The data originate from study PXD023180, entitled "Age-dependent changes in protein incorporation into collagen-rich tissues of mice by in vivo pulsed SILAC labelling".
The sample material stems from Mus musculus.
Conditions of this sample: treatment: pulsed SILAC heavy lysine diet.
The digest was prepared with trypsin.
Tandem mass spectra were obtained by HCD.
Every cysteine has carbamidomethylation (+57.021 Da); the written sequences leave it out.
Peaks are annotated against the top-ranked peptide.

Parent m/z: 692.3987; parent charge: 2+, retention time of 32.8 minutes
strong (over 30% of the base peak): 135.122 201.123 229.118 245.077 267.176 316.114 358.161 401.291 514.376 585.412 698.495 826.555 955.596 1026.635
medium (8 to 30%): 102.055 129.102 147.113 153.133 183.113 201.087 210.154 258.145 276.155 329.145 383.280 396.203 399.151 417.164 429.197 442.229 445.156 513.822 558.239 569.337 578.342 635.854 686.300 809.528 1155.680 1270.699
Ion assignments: y_1 = 153.133; y_2 = 210.154; y_3 = 267.176; y_4 = 401.291; y_5 = 514.376; y_6 = 585.412; y_7 = 698.495; y_8 = 826.555; y_9 = 955.596; y_10 = 1026.635; y_10²⁺ = 513.822; y_11 = 1155.680; y_11²⁺ = 578.342; y_12 = 1270.699; y_12²⁺ = 635.854; b_2 = 229.118; b_3 = 358.161; b_4 = 429.197; b_5 = 558.239; b_6 = 686.300; y_1-H2O = 135.122; y_4-H2O = 383.280; y_8-NH3 = 809.528; y_11-H2O²⁺ = 569.337; a_2 = 201.123; int. EA = 201.087; int. DE = 245.077; int. DEA = 316.114; int. AEQ = 329.145; int. AEQL = 442.229; int. DEAE = 445.156; E immonium = 102.055
Leading candidate: LDEAEQLALK(+6.02)GGK(+6.02) - 0.50; alternatively LDEAEQIALK(+6.02)GGK(+6.02) - 0.50
Measured neutral mass: 1382.783 Da